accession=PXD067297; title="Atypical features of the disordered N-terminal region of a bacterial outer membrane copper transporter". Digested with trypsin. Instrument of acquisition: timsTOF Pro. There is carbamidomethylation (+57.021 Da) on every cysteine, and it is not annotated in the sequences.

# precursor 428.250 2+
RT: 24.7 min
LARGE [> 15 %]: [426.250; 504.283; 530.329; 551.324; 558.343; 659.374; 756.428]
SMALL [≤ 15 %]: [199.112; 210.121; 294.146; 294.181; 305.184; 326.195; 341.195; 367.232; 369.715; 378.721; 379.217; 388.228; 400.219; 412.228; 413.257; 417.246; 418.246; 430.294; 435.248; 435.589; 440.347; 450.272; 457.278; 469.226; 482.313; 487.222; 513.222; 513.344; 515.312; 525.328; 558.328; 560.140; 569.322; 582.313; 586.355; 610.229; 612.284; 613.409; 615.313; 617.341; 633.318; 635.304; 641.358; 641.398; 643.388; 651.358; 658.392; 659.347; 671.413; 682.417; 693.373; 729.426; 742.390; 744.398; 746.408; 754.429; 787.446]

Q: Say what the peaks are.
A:
- y3, 417.246
- y4, 530.329
- y5, 659.374
- y6, 756.428
- y6²⁺, 378.721
- y3-NH3, 400.219
- y5-H2O, 641.358
- y6-H2O²⁺, 369.715
- int PEIIE, 582.313

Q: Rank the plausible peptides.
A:
#1 VPEIIER (95%)